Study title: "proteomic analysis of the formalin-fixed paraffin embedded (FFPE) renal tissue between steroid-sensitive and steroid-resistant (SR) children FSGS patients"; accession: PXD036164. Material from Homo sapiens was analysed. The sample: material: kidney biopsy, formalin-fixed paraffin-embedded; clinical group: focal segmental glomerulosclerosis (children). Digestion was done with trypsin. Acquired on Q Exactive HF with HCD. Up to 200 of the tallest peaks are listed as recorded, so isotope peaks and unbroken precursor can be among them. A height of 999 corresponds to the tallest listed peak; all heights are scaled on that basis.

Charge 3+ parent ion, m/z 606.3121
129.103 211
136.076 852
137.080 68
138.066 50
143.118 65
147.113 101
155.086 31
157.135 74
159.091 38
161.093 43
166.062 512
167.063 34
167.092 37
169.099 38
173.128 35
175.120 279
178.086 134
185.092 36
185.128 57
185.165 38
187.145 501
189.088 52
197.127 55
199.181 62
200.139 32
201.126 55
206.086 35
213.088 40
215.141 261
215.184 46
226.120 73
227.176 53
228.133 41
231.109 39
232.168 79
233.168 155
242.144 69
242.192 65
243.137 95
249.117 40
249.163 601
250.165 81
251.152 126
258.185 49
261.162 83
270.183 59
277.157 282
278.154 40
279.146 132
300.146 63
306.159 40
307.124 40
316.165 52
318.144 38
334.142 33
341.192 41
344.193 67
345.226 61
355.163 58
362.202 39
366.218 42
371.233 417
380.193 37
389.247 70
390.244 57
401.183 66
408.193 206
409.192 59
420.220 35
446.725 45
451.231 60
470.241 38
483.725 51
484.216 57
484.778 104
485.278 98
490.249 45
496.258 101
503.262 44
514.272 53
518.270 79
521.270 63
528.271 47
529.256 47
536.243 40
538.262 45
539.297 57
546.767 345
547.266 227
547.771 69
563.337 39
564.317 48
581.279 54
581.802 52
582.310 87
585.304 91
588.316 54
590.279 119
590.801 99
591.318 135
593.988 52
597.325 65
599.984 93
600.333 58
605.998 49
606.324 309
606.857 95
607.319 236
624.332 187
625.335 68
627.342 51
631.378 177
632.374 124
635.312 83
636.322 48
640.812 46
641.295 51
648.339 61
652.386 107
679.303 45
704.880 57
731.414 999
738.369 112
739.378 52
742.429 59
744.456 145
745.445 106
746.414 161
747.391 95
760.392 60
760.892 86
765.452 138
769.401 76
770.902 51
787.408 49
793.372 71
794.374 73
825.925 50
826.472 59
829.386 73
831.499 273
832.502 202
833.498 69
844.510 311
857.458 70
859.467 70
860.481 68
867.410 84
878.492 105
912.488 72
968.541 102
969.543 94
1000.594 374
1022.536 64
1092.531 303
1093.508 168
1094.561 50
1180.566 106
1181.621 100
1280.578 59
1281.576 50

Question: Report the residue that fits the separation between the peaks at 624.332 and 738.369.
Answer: Delta = 114.037; match: asparagine (N) (residue mass 114.043).

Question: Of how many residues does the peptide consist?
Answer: The peptide is 15 residues long.

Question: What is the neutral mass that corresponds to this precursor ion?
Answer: 1815.914 Da, obtained as 3 × (m/z − 1.00728).

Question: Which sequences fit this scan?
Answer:
* YLLFTSPQENPWGHK [99%]

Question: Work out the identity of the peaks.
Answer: 129.103 y1-H2O, 136.076 imm Y, 137.080 imm Y M+1, 147.113 y1, 159.091 imm W, 249.163 a2, 250.165 a2 M+1, 277.157 b2, 341.192 y3, 355.163 int(PQE), 390.244 b3, 538.262 y9-NH3^2, 546.767 y9^2, 547.266 y9^2 M+1, 547.771 y9^2 M+2, 581.279 y10-H2O^2, 590.279 y10^2, 624.332 y5, 625.335 y5 M+1, 640.812 y11^2, 738.369 y6, 739.378 y6 M+1, 867.410 y7, 1092.531 y9, 1280.578 y11, 1281.576 y11 M+1

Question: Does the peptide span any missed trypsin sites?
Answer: No, none.

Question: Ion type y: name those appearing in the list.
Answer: y1, y3, y5, y6, y7, y9, y10 and y11.